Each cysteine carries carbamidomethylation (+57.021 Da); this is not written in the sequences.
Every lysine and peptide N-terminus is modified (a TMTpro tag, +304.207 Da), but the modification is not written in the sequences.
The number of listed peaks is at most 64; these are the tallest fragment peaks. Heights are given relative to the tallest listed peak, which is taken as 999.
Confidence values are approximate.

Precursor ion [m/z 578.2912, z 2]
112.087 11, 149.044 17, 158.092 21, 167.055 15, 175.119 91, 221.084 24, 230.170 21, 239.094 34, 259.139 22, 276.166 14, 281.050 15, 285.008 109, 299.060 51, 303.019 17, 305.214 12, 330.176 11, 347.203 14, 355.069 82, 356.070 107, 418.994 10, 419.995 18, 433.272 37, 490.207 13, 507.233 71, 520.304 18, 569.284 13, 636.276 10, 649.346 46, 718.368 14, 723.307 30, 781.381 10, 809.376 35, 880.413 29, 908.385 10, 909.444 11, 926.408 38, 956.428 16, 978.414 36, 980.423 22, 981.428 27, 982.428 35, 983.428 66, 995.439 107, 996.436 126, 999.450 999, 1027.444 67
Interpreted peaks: 175.12 y1 +R | 276.17 y2 +T | 347.20 y3 +A | 507.23 y4 +C | 636.28 y5 +E | 723.31 y6 +S | 433.27 b1 +Q | 520.30 b2 +S | 649.35 b3 +E | 809.38 b4 +C | 880.41 b5 +A | 158.09 y1-NH3 | 259.14 y2-NH3 | 330.18 y3-NH3 | 490.21 y4-NH3 | 781.38 a4 | 569.28 precursor-H2O^2 | 112.09 imm. R-NH3 | 305.21 tag ion
Best candidate: QSECATR
Est. probability: 0.99
Other candidates: none in contention
Taxon: Mus musculus
Measured neutral mass: 1154.568 Da
Order taken from the database: none

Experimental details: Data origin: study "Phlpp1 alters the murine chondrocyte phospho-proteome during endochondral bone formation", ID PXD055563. Organism(s): Mus musculus. The sample: material: chondrocytes; extract: total protein (unenriched); fraction: 11. Enzyme used for proteolysis: trypsin. These spectra were measured on Orbitrap Fusion Lumos.